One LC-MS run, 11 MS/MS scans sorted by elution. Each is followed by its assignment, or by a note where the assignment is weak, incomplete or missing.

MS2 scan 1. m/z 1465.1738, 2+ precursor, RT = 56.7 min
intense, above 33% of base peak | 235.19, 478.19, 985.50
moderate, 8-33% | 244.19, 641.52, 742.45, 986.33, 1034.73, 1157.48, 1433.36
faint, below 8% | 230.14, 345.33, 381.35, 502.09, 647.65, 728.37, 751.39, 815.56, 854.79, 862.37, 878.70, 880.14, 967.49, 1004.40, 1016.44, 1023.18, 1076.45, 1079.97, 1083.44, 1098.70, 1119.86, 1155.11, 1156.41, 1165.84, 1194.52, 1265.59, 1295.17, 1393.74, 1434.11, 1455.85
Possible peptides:
#1 LTQEQM(+15.99)DNFRQEVHGN(+0.98)GLSSYPHPK (95%)
Peaks accounted for:
244.19: y2
381.35: y3
478.19: y4
641.52: y5
728.37: y6
815.56: y7
985.50: y9
1157.48: y11
1393.74: y13
1034.73: y18^2
1165.84: y20^2
862.37: b7
967.49: y9-H2O
986.33: y9 iso1

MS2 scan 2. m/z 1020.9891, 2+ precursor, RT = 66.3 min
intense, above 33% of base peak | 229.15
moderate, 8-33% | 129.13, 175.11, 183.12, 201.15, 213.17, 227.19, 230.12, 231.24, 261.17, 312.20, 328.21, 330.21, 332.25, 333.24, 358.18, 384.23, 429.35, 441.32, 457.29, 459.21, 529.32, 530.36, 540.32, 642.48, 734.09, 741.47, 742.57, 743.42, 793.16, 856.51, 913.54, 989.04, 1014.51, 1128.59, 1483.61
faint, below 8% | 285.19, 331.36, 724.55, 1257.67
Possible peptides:
#1 VEVETPEENTGDVIGD(-18.01)LSR (60%)
#2 VEVETPEENTGDVIGDLS(-18.01)R (25%)
#3 none of these (15%)
The doubt is over which residue is modified.
Peaks accounted for for the leading candidate:
175.11: y1
529.32: y5
642.48: y6
741.47: y7
856.51: y8
1014.51: y10
1257.67: y12
1483.61: y14
793.16: y15^2
229.15: b2
328.21: b3
457.29: b4
358.18: y3-NH3
724.55: y7-NH3
540.32: b5-H2O
201.15: a2
429.35: a4
913.54: y9 or b8
1128.59: y11 or b10

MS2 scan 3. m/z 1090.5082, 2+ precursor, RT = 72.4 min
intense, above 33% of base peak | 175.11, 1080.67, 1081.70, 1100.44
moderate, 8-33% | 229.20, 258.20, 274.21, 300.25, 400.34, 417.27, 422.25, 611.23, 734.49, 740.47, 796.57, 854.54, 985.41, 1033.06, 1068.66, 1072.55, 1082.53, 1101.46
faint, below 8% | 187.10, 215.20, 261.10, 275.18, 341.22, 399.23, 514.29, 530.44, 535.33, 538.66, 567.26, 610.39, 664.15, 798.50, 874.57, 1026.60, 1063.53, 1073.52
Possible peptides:
#1 DVTTGDTLC(+57.02)DPENPIILER with a sodium ion in place of a proton (+21.982 Da) (unlocalised) (90%)
Peaks accounted for:
175.11: y1
530.44: y4
740.47: y6
854.54: y7
1080.67: y9
1033.06: y18^2
215.20: b2
611.23: b6
985.41: b9
1100.44: b10
400.34: y3-NH3
1063.53: y9-NH3
187.10: a2
417.27: y3 or b4
1101.46: b10 iso1

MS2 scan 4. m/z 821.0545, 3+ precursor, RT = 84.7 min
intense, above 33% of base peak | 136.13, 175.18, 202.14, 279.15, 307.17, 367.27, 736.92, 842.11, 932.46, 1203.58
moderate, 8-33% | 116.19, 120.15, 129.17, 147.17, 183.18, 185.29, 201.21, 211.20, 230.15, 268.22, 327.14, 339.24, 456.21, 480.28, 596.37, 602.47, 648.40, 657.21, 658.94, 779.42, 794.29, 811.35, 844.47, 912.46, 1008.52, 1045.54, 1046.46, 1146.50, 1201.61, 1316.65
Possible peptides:
#1 YE(+14.02)QDDNPLGVIGSFTYTEKDR (85%)
#2 none of these (15%)
Peaks accounted for:
175.18: y1
648.40: y5
811.35: y6
912.46: y7
1146.50: y9
1203.58: y10
602.47: y10^2
1316.65: y11
658.94: y11^2
736.92: y13^2
842.11: y15^2
307.17: b2
779.42: b6
794.29: y6-NH3
279.15: a2
120.15: Imm-F
136.13: Imm-Y

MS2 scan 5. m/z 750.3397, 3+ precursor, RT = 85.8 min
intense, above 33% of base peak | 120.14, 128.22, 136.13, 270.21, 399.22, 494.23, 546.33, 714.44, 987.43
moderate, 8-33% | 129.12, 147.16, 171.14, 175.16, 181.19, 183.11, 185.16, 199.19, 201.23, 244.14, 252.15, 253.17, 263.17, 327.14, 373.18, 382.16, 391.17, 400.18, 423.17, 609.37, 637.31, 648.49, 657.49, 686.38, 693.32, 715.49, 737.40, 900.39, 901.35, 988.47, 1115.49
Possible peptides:
#1 (+42.01)-INEFFDQPTQSYQDAFEK (85%)
#2 none of these (15%)
Peaks accounted for:
147.16: y1
423.17: y3
494.23: y4
609.37: y5
737.40: y6
900.39: y7
987.43: y8
1115.49: y9
657.49: y11^2
270.21: b2
399.22: b3
546.33: b4
693.32: b5
648.49: y11-H2O^2
252.15: b2-H2O
382.16: b3-NH3
128.22: a1
120.14: Imm-F
136.13: Imm-Y
400.18: b3 iso1
901.35: y7 iso1
988.47: y8 iso1

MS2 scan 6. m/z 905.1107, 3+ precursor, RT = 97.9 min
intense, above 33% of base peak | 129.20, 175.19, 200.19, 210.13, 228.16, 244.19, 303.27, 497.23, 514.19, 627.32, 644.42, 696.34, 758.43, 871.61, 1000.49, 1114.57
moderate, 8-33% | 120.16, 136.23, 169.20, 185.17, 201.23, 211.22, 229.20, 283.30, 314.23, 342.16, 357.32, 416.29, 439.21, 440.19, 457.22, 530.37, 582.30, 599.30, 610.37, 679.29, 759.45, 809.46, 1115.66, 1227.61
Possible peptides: none found

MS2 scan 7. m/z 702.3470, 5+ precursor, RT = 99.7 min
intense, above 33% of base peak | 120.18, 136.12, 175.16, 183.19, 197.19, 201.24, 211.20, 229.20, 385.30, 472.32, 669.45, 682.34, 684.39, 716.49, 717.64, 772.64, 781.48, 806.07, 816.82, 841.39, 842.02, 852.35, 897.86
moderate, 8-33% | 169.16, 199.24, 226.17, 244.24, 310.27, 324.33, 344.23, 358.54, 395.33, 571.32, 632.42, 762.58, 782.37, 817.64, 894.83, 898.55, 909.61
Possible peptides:
#1 HNFPDAVAVEM(+15.99)EATAIAHVC(+57.02)HNFNVPFVVVR with an M+1 precursor (85%)
#2 none of these (15%)
Peaks accounted for:
175.16: y1
472.32: y4
310.27: y5^2
716.49: y6
897.86: y15^2
909.61: y24^3
682.34: b6
781.48: b7
852.35: b8
120.18: Imm-F

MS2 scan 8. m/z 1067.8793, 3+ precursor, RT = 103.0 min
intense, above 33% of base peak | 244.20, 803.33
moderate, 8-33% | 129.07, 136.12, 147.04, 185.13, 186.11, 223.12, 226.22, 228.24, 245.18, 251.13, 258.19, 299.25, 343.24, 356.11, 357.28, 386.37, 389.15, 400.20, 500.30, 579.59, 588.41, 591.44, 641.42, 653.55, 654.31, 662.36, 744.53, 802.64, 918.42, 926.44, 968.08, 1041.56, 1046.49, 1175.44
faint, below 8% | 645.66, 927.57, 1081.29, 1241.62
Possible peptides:
#1 HIGPDAAQQQEMLNAVGAESLN(+0.98)ALTGQIVPK (85%)
#2 HIGPDAAQQQEMLNAVGAESLNALTGQ(+0.98)IVPK (5%)
The doubt is over which residue is modified.
Peaks accounted for for the leading candidate:
147.04: y1
244.20: y2
343.24: y3
641.42: y6
926.44: y9
1041.56: y10
1241.62: y12
251.13: b2
662.36: b7
918.42: b9
1046.49: b10
1175.44: b11
588.41: b11^2
803.33: b15^2
1081.29: b21^2
129.07: y1-H2O
226.22: y2-H2O
223.12: a2

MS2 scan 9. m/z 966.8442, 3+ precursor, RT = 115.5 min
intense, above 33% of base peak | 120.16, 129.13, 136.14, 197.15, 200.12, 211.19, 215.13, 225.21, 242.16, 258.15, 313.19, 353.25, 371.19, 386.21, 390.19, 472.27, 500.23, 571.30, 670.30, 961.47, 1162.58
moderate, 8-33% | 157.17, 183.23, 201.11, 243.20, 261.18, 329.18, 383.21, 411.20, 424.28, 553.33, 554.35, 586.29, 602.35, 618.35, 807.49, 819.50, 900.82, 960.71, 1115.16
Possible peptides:
#1 (+42.01)-SLQEAVMEEIIKPILPSEWLNTSTK (40%)
#2 none of these (60%)
Peaks accounted for:
1162.58: y10
807.49: y14^2
1115.16: y19^2
371.19: b3
500.23: b4
571.30: b5
670.30: b6
129.13: y1-H2O
215.13: a2

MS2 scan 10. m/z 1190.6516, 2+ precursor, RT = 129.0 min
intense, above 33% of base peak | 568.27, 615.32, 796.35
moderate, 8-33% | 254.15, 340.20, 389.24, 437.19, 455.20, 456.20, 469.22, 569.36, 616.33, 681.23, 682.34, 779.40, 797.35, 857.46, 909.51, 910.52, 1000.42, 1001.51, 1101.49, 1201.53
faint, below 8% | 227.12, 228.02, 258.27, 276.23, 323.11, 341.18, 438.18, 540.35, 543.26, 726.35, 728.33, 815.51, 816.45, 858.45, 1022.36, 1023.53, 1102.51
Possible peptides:
#1 (+26.02)-AGVSNLLDILSAVTGQSIPELEK (90%)
Peaks accounted for:
276.23: y2
389.24: y3
615.32: y5
728.33: y6
815.51: y7
1000.42: y9
1101.49: y10
254.15: b3
341.18: b4
455.20: b5
568.27: b6
681.23: b7
796.35: b8
909.51: b9
323.11: b4-H2O
437.19: b5-H2O
779.40: b8-NH3
540.35: a6
569.36: b6 iso1
616.33: y5 iso1
682.34: b7 iso1
797.35: b8 iso1
910.52: b9 iso1
1001.51: y9 iso1
1102.51: y10 iso1

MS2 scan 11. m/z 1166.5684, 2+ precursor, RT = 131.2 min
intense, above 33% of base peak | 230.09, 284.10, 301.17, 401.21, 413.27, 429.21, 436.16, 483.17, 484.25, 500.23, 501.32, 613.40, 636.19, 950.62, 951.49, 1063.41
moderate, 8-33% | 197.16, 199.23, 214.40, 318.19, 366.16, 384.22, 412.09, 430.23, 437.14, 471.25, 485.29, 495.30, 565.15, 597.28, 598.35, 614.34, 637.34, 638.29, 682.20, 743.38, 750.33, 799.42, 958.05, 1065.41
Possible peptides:
#1 NDAQAIEEVEGLLSNIAEAW(+31.99)K (85%)
#2 none of these (15%)
Peaks accounted for:
436.16: y3
565.15: y4
636.19: y5
950.62: y8
1063.41: y9
682.20: y12^2
230.09: b2
301.17: b3
429.21: b4
500.23: b5
613.40: b6
284.10: b3-NH3
412.09: b4-NH3
483.17: b5-NH3
637.34: y5 iso1

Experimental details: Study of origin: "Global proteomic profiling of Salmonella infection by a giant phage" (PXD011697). Experimental condition: organism: Salmonella enterica serovar Typhimurium; material: cells; medium: M9CA medium with glucose. The digest was prepared with trypsin. Instrument: Orbitrap Fusion Lumos. The fragment scans are low resolution (about ±0.5 m/z).